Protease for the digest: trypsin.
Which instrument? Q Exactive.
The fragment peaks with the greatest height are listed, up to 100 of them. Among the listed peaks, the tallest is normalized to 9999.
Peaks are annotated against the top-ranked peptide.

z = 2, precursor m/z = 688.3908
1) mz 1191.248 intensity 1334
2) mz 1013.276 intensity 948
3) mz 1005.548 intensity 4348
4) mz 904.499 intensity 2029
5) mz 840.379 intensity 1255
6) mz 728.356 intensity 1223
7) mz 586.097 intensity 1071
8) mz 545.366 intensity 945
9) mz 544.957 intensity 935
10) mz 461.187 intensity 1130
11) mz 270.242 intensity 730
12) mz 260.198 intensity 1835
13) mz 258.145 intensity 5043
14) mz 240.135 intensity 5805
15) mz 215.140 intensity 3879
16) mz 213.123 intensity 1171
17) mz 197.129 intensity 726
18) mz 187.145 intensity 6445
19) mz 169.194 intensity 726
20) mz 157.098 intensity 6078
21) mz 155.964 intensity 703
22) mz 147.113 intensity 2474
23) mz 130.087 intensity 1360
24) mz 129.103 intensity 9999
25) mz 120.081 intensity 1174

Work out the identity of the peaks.
- y1, 147.11
- y2, 260.20
- y5, 545.37
- y8, 904.50
- y9, 1005.55
- b2, 157.10
- b3, 258.15
- y1-17, 130.09
- b3-18, 240.14
- a2, 129.10
- int TL-28, 187.15
- int TL-18, 197.13
- int TL, 215.14
- int TTEE, 461.19

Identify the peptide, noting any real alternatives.
GVTLTTEELTALK (0.99)